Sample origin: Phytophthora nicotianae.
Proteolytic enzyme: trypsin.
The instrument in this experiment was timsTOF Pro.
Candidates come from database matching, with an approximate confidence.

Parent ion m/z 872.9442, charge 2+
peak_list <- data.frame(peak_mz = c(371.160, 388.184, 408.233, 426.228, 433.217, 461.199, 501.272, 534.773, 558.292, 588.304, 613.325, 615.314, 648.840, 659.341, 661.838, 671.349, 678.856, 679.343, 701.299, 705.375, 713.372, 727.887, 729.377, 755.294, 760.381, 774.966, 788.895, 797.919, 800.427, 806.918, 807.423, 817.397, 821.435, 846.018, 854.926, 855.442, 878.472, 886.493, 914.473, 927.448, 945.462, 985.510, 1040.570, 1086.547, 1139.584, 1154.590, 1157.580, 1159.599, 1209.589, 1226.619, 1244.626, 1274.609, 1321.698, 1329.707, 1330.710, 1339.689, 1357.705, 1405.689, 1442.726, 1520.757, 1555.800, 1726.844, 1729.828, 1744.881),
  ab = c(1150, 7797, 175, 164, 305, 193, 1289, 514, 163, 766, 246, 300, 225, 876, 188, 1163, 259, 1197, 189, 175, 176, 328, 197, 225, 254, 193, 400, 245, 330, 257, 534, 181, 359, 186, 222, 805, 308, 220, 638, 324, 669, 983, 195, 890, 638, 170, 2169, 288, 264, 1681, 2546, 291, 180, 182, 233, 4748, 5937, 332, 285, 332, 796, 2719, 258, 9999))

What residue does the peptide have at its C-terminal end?
The residue is asparagine (N).

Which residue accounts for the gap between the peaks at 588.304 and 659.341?
The interval measures 71.037 and matches alanine (A), residue mass 71.037.

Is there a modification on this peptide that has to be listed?
None to report.

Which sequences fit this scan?
KTIQAEENATASLPTGN [99%]

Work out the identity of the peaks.
388.184 y4
501.272 y5
588.304 y6
659.341 y7
760.381 y8
945.462 y10
1274.609 y13
800.427 b7
914.473 b8
985.510 b9
1086.547 b10
1157.580 b11
1244.626 b12
1357.705 b13
679.343 b13++
727.887 b14++
1555.800 b15
806.918 b16++
371.160 y4-NH3
927.448 y10-H2O
534.773 b10-H2O++
1139.584 b11-H2O
1226.619 b12-H2O
1339.689 b13-H2O
797.919 b16-H2O++
1329.707 a13
1744.881 precursor
1330.710 a13 13C